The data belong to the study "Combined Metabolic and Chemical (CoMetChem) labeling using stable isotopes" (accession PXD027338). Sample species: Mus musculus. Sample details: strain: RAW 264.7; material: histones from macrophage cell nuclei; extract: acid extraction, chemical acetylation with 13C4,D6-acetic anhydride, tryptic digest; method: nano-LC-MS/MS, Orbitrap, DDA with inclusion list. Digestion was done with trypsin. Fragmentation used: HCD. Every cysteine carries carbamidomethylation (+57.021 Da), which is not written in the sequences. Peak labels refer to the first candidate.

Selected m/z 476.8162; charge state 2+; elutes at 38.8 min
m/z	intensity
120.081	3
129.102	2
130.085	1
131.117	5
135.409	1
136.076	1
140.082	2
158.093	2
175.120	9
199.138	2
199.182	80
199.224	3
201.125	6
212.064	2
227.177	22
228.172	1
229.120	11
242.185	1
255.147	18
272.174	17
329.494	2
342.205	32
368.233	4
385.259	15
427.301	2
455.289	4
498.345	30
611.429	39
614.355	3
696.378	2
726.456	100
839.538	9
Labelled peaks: {"175.12": "y1", "272.17": "y2", "385.26": "y3", "498.35": "y4", "611.43": "y5", "726.46": "y6", "839.54": "y7", "227.18": "b2", "342.21": "b3", "455.29": "b4", "158.09": "y1-NH3", "255.15": "y2-NH3", "368.23": "y3-NH3", "199.18": "a2", "201.13": "int ID-CO", "229.12": "int ID"}
Best hit: IIDLIIPR (secure, 99%)
Explained intensity: 92% | Cleavages seen: 7 of 7 | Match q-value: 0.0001 | Organism: Mus musculus | Neutral mass: 951.618 Da | Residues whose order the peaks leave open: none